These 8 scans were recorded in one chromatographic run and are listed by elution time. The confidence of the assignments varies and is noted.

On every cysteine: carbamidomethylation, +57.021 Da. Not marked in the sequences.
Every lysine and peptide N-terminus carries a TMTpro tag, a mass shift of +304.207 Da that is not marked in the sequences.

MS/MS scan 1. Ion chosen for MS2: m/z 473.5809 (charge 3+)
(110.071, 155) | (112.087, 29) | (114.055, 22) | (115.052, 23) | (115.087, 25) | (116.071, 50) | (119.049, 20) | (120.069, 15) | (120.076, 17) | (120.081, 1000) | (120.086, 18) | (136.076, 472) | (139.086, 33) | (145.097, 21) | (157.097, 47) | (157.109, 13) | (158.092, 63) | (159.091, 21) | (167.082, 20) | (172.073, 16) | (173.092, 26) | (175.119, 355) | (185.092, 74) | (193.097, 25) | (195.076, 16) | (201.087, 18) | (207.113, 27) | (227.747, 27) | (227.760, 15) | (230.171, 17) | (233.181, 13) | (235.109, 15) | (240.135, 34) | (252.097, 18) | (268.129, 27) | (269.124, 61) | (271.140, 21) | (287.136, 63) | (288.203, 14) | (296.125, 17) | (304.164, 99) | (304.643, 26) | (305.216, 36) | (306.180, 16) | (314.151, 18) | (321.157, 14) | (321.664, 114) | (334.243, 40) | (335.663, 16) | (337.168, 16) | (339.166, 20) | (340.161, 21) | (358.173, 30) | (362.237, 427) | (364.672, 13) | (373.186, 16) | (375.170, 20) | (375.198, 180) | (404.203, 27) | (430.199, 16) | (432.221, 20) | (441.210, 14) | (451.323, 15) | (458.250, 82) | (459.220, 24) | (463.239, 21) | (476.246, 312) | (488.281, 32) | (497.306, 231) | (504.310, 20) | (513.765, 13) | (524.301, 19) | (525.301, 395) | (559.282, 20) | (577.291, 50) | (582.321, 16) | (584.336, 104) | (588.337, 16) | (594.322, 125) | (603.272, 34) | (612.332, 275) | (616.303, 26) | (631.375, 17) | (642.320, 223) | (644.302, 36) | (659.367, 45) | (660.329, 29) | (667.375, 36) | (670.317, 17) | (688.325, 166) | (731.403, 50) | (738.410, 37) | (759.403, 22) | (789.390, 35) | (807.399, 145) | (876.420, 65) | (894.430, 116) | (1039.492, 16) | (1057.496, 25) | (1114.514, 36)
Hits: {"GYSFT(-h2o)TTAER": 0.85, "none of these": 0.15}
Annotation: imm F = 120.081, imm Y = 136.076, b1 = 362.237, b2 = 525.301, y1 = 175.119, y4 = 476.246, b3 = 612.332, a2 = 497.306, y6-H2O = 642.320, y3 = 375.198, y7 = 807.399, b3-H2O = 594.322, y8 = 894.430, y6-H2O(2+) = 321.664, a3 = 584.336, y2 = 304.164, internal-T(-h2o)T = 185.092, y8-H2O = 876.420, y2-NH3 = 287.136, y1-NH3 = 158.092, a4 = 731.403, y5 = 577.291, internal-T(-h2o)T-CO = 157.097, a1 = 334.243, cleaved tag = 305.216, y7-H2O = 789.390, y3-NH3 = 358.173, imm R-NH3 = 112.087, y6 = 660.329, internal-SF-CO = 207.113, y7(2+) = 404.203, internal-TA = 173.092, y9 = 1057.496, y4-NH3 = 459.220, b4 = 759.403, internal-TA-CO = 145.097, internal-T(-h2o)T-H2O = 167.082, y5-H2O = 559.282, internal-AE = 201.087, y9-H2O = 1039.492, internal-SF = 235.109, y1-H2O = 157.109

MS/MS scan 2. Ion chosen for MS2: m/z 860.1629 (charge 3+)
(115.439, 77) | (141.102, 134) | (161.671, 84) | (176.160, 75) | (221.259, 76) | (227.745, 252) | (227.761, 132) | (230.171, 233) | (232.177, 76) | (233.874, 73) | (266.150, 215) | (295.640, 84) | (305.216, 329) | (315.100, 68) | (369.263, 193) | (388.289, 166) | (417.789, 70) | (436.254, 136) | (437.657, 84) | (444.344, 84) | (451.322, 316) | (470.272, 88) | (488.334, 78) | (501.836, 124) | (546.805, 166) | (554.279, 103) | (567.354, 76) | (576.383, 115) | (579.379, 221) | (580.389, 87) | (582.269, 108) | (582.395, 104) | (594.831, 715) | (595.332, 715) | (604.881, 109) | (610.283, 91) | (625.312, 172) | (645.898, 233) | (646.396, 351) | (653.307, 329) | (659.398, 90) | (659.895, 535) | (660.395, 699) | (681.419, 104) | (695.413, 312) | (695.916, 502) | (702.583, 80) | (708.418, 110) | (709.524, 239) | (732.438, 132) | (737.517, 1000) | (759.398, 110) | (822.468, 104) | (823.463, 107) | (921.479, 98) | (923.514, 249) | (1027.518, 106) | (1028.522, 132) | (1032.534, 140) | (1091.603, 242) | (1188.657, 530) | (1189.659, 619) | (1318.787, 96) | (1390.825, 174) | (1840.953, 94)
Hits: {"KPPAMGQAPPATNEQK via the M+1 peak": 0.99}
Annotation: b1 = 737.517, y8(2+) = 594.831, y8(2+) M+1 = 595.332, b7(2+) M+1 = 660.395, y8 M+1 = 1189.659, b7(2+) = 659.895, y8 = 1188.657, b8(2+) M+1 = 695.916, cleaved tag = 305.216, y1 = 451.322, b8(2+) = 695.413, y5 = 923.514, y7 = 1091.603, a1 = 709.524, y2 = 579.379, internal-PPA = 266.150, b1(2+) = 369.263, b4(2+) = 501.836, y3 = 708.418, internal-PPAMGQ = 582.269, y4 = 822.468, b7 = 1318.787, y15 = 1840.953, internal-PPATNE = 610.283, b5(2+) = 567.354, b2(2+) = 417.789

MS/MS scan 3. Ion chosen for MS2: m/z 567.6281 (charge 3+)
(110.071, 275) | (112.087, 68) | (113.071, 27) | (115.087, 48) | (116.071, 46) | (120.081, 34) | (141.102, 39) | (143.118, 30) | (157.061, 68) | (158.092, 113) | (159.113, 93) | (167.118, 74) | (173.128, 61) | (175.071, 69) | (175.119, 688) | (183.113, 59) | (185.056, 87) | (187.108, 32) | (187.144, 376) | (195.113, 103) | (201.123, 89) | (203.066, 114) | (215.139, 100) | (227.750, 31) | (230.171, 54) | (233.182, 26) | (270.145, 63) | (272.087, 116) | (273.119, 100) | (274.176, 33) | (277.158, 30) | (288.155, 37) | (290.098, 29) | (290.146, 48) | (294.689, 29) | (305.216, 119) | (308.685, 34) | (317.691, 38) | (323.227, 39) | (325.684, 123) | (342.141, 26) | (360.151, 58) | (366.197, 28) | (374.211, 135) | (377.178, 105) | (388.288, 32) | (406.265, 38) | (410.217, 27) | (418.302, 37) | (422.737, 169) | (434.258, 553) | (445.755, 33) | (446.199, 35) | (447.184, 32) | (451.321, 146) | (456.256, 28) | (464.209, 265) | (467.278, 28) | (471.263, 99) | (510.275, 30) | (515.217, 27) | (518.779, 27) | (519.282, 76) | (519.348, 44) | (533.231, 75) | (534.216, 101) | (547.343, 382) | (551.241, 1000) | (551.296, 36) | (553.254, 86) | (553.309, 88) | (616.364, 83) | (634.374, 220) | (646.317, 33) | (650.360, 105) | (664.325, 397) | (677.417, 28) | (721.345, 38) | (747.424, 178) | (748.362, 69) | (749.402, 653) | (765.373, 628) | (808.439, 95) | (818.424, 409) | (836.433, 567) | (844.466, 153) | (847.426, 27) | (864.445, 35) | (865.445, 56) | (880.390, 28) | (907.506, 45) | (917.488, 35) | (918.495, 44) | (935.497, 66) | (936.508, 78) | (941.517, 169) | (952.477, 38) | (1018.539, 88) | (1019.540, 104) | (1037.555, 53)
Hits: {"ELSDSVTLSSSDR via the M+1 peak": 0.99}
Annotation: y5 = 551.241, y1 = 175.119, b4 = 749.402, y7 = 765.373, b5 = 836.433, b1 = 434.258, b5-H2O = 818.424, y6 = 664.325, b2 = 547.343, internal-TL-CO = 187.144, y4 = 464.209, b3 = 634.374, cleaved tag = 305.216, internal-SDS-H2O = 272.087, internal-SD = 203.066, y1-NH3 = 158.092, y3 = 377.178, b7-H2O M+1 = 1019.540, y5-NH3 = 534.216, internal-TL = 215.139, y2-NH3 = 273.119, a5 = 808.439, internal-SV-CO = 159.113, internal-LS = 201.123, b7-H2O = 1018.539, internal-SD-H2O = 185.056, b3-H2O = 616.364, b6 M+1 = 936.508, y5-H2O = 533.231, internal-SS = 175.071, imm R-NH3 = 112.087, internal-SS-H2O = 157.061, b6 = 935.497, internal-SVT-H2O = 270.145, internal-LS-CO = 173.128, internal-LS-H2O = 183.113, y3-NH3 = 360.151, y8 M+1 = 865.445, y2 = 290.146, a6 = 907.506, a2 = 519.348, b6-H2O M+1 = 918.495, a1 = 406.265, internal-SVT = 288.155, b6-H2O = 917.488, y4-H2O = 446.199, y8 = 864.445, y6-H2O = 646.317, y4-NH3 = 447.184, internal-SV = 187.108, internal-SDS = 290.098

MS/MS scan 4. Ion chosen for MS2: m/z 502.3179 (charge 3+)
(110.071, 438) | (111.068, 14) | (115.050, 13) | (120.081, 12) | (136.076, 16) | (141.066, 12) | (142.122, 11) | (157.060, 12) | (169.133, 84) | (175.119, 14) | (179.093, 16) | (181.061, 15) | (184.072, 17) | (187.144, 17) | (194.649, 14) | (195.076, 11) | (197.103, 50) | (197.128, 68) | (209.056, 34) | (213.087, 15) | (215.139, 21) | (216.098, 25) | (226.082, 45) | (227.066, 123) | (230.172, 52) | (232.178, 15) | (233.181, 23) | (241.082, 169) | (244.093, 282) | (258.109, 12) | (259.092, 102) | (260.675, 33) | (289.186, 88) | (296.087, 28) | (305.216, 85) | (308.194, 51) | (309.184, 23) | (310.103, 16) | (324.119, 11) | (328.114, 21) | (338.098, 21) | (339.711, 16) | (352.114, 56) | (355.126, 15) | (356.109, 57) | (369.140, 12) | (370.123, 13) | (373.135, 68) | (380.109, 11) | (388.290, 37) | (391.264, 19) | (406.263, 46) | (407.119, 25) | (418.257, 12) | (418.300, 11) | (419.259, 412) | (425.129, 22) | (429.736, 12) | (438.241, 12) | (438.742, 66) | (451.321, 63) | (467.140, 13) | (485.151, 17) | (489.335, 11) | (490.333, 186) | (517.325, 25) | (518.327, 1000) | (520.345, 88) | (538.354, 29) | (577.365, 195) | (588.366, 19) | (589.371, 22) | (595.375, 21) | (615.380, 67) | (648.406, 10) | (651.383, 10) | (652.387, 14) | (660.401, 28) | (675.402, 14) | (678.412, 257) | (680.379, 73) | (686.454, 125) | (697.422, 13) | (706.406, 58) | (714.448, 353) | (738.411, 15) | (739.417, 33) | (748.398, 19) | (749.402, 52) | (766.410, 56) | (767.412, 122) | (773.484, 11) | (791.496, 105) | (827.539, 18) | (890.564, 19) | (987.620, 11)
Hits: not identified

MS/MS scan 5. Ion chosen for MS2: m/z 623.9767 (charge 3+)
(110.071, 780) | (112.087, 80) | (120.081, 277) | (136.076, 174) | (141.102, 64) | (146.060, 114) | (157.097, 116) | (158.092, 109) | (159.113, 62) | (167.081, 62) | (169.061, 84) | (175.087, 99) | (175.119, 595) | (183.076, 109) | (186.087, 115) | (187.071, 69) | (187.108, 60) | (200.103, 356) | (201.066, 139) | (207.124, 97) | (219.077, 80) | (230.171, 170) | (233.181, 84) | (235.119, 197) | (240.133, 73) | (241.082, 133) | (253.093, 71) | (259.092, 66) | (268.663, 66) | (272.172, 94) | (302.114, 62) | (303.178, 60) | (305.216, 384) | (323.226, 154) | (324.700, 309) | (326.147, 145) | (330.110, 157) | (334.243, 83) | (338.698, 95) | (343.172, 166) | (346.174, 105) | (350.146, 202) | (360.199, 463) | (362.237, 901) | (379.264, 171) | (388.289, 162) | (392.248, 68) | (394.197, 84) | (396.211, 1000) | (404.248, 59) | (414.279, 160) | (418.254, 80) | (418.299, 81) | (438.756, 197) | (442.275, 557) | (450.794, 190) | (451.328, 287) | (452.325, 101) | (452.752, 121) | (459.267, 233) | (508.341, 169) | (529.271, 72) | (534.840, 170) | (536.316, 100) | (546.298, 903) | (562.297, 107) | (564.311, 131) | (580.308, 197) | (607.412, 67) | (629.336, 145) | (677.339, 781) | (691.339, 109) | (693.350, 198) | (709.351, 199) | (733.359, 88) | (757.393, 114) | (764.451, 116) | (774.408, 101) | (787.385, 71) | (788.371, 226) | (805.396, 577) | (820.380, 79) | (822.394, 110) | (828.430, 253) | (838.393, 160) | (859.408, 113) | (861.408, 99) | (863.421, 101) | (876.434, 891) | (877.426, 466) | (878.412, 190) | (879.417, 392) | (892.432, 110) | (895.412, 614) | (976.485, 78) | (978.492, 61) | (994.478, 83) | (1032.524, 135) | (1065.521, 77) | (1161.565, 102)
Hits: {"GW(diox)EEGVAQMSVGQR": 0.90}
Annotation: y5 = 546.298, b1 = 362.237, y8 = 876.434, y6 = 677.339, b5 = 895.412, y1 = 175.119, y7 = 805.396, y3 = 360.199, cleaved tag = 305.216, internal-AQ = 200.103, y4 = 459.267, y7-NH3 = 788.371, b3 = 709.351, b2 = 580.308, y3-NH3 = 343.172, b4 = 838.393, y10 = 1032.524, internal-EE-H2O = 241.082, internal-GV = 157.097, internal-GQ = 186.087, y8-NH3 = 859.408, b3-H2O = 691.339, y1-NH3 = 158.092, b2-H2O = 562.297, y11 = 1161.565, y7-H2O(2+) = 394.197, internal-EG-H2O = 169.061, a1 = 334.243, b6 = 994.478, imm R-NH3 = 112.087, b4-H2O = 820.380, b7 = 1065.521, y5-NH3 = 529.271, y7-H2O = 787.385, internal-EG = 187.071, internal-EE = 259.092, internal-SV-CO = 159.113, y2 = 303.178, internal-SV = 187.108

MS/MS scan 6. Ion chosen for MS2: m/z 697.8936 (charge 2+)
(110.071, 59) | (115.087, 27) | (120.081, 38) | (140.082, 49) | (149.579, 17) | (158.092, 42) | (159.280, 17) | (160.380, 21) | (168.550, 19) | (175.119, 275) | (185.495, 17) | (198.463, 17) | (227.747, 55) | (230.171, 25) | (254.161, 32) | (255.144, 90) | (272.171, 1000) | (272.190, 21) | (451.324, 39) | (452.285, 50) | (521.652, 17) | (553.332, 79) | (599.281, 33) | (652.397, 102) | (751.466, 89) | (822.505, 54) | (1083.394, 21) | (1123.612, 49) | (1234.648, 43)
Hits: {"FTVVAWDPR": 0.99}
Annotation: y2 = 272.171, y1 = 175.119, b3 = 652.397, y2-NH3 = 255.144, b4 = 751.466, b2 = 553.332, b5 = 822.505, b1 = 452.285, b7 = 1123.612, y1-NH3 = 158.092, imm F = 120.081, y2-H2O = 254.161

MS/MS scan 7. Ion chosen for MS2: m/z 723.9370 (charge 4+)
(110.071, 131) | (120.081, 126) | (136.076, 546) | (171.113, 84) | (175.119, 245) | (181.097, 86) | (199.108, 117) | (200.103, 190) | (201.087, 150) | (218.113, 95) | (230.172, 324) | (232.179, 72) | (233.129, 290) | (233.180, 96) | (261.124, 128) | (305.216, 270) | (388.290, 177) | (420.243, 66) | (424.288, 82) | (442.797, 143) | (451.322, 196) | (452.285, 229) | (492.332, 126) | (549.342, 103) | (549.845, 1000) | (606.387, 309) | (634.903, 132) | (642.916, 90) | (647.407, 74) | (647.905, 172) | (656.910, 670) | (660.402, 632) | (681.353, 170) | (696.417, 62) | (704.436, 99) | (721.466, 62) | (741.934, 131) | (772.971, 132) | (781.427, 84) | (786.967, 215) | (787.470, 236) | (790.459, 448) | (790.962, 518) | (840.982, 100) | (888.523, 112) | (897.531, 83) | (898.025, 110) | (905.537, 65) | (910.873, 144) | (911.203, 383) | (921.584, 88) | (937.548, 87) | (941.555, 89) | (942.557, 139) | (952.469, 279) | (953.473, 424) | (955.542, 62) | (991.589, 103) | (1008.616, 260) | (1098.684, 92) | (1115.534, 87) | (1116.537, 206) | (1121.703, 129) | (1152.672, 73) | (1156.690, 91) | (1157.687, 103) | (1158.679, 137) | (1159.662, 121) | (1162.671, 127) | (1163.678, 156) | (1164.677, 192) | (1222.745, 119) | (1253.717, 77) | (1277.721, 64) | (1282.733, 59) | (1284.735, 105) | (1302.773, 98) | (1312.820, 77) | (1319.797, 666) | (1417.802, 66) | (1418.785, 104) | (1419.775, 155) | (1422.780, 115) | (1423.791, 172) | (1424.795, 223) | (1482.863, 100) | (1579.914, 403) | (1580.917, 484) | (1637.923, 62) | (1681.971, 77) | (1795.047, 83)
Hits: {"FKVDLTPYPTISSINKR via the M+1 peak": 0.99}
Annotation: b4(2+) = 549.845, b6(2+) = 656.910, y9 = 1319.797, y9(2+) = 660.402, imm Y = 136.076, y11(2+) M+1 = 790.962, y11 M+1 = 1580.917, y11(2+) = 790.459, y11 = 1579.914, b5(2+) = 606.387, internal-PY-CO = 233.129, cleaved tag = 305.216, y6 = 1008.616, y1 = 175.119, b8(2+) M+1 = 787.470, b1 = 452.285, b8(2+) = 786.967, b6-H2O(2+) = 647.905, b2(2+) = 442.797, b11(2+) = 942.557, y10(2+) = 741.934, y7 = 1121.703, internal-PY = 261.124, b3(2+) = 492.332, imm F = 120.081, y8 = 1222.745, internal-TP = 199.108, y13-H2O(2+) = 888.523, y13(2+) M+1 = 898.025, y6-NH3 = 991.589, y10 = 1482.863, y12(2+) = 840.982, y3-NH3 = 704.436, y9-NH3 = 1302.773, b4 = 1098.684, y5 = 921.584, internal-TP-H2O = 181.097, internal-TP-CO = 171.113, y13(2+) = 897.531, a1 = 424.288, b6 = 1312.820, internal-KVD = 647.407, y3 = 721.466

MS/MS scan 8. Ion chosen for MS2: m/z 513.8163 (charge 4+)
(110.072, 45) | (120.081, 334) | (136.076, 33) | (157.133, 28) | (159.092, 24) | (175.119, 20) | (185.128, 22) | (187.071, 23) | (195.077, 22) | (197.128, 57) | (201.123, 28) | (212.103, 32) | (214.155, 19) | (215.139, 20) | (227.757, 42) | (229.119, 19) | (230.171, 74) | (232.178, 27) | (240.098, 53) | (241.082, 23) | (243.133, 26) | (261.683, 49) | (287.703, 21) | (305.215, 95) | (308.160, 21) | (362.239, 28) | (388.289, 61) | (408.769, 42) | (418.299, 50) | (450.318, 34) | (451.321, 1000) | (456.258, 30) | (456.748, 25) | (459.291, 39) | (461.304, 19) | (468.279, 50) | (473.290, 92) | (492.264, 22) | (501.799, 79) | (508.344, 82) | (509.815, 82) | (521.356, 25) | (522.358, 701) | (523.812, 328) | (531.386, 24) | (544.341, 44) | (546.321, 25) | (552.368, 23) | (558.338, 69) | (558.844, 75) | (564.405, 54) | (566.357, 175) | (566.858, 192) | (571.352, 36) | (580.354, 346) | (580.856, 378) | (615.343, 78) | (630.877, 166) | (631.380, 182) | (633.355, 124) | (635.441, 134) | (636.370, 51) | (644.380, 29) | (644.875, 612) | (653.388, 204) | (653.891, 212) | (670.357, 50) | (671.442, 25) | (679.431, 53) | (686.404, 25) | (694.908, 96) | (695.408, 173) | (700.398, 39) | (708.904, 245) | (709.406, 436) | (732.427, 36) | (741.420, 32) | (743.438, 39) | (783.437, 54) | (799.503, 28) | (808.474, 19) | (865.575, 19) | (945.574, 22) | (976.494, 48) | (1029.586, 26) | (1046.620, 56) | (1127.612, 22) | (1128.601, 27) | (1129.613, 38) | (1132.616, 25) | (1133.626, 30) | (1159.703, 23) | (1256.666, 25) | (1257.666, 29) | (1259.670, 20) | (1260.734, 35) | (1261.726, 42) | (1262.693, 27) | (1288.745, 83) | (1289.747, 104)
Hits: {"IRLEETLEQLAK via the M+1 peak": 0.99}
Annotation: y1 = 451.321, y2 = 522.358, b8(2+) = 644.875, b9(2+) M+1 = 709.406, b7(2+) M+1 = 580.856, b7(2+) = 580.354, b6(2+) = 523.812, b9(2+) = 708.904, y3 = 635.441, b8 M+1 = 1289.747, cleaved tag = 305.215, b5(2+) = 473.290, b8 = 1288.745, internal-TL-H2O = 197.128, b6 = 1046.620, b8-NH3(2+) = 636.370, b1 = 418.299, y2(2+) = 261.683, b4(2+) = 408.769, b9-NH3(2+) = 700.398, b7-H2O(2+) = 571.352, internal-LA-CO = 157.133, b4-NH3 = 799.503, b6-NH3 = 1029.586, internal-LE = 243.133, b7 = 1159.703, internal-LA = 185.128, b5 = 945.574, b2(2+) = 287.703, internal-TL = 215.139, y11-H2O(2+) = 808.474

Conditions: The material is from Homo sapiens. Sample conditions: material: cells. Digestion was done with trypsin. Fragmentation mode: HCD.